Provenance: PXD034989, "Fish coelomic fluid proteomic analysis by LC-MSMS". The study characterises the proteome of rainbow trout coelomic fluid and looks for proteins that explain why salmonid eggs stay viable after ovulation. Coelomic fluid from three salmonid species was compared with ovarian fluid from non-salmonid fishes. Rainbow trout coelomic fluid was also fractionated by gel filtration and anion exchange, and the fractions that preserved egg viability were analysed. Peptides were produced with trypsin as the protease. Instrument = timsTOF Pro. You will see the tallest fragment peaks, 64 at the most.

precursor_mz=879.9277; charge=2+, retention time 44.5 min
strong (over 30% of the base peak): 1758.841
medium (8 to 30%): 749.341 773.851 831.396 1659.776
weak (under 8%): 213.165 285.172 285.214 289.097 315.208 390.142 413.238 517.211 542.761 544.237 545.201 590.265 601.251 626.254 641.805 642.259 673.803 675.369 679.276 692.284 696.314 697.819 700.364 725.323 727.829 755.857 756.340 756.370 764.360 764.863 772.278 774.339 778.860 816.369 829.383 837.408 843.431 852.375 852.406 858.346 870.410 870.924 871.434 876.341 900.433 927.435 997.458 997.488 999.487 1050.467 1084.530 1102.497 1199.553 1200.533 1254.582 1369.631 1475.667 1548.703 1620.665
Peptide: VLAEFDSPGHTQSWGK 99%
Modifications: none
Formula: C79H115N21O25
Precursor error: +2.0 ppm
Intensity explained: 49%
Stretches of unproven order: G9-Q12, W14-K16
Peak labels: 413.24 [b_4] | 542.76 [y_10(2+)] | 641.81 [b_12(2+)] | 673.80 [y_12(2+)] | 773.85 [y_14(2+)] | 870.92 [prec-H2O(2+)] | 900.43 [y_8] | 997.49 [y_9] | 1084.53 [y_10] | 1199.55 [y_11] | 1369.63 [b_13] | 1475.67 [y_13] | 1659.78 [y_15] | 1758.84 [prec]